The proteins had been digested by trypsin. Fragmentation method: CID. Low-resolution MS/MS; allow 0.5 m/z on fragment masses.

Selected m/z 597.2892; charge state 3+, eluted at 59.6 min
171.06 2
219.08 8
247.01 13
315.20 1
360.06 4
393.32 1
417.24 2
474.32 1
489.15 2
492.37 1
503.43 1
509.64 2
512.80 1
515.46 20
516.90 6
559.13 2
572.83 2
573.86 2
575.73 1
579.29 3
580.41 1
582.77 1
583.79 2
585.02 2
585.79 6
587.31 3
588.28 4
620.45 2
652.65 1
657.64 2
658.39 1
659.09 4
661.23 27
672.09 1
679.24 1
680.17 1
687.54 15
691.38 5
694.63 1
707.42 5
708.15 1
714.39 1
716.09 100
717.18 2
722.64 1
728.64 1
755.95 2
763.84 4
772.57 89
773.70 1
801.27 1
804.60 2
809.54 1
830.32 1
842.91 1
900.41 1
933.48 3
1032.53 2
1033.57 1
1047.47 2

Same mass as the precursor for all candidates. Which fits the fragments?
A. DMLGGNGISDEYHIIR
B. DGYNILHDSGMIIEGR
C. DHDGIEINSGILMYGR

Result: A, DMLGGNGISDEYHIIR. Matched b and y ions by option: 13 for A, 6 for B and 1 for C.

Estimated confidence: confident
Peak assignments: y13 2+ 716.09; y14 2+ 772.57; y14 3+ 515.46; y12 2+ 687.54; b2 247.01; a2 219.08; y8 2+ 516.90; b6 588.28; b3 360.06; y11 2+ 659.09; y8 1032.53; b4 417.24; y8 13C 1033.57